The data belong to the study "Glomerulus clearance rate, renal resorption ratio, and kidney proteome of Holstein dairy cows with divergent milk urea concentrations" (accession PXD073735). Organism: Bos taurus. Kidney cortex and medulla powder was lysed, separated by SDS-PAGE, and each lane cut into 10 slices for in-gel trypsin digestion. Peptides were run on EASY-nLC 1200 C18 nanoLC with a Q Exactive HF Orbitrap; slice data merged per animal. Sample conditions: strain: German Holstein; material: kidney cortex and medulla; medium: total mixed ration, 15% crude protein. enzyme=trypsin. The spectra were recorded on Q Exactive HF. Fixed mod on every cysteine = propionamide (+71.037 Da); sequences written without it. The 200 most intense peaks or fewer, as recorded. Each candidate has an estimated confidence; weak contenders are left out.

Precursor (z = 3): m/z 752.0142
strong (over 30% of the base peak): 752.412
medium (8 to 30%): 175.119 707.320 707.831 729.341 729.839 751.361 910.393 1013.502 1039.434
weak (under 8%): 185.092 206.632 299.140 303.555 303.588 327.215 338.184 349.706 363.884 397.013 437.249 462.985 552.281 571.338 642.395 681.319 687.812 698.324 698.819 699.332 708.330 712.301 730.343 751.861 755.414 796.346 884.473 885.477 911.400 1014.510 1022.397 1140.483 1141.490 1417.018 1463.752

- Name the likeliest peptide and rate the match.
  GIRPFPSEETTENDEDVYR (confidence 99%)

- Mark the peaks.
  b13²⁺ 729.839 | y7 910.393 | b9 1013.502 | y1 175.119 | y8 1039.434 | b8 884.473 | y7 13C 911.400 | b5 571.338 | y9 1140.483 | b9 13C 1014.510 | y5 681.319 | b13²⁺ 13C 730.343 | y3 437.249 | y2 338.184 | y4 552.281 | b3 327.215 | y6 796.346 | b8 13C 885.477 | internal PS 185.092 | y8-NH3 1022.397 | b7 755.414 | y9 13C 1141.490

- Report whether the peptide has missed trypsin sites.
  No, none.

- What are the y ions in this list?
  y1, y2, y3, y4, y5, y6, y7, y8 and y9.

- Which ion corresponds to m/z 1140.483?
  The signal at m/z 1140.483 corresponds to y9, namely the last 9 residues (TENDEDVYR), charge 1+.

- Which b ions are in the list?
  b3, b5, b7, b8, b9 and b13.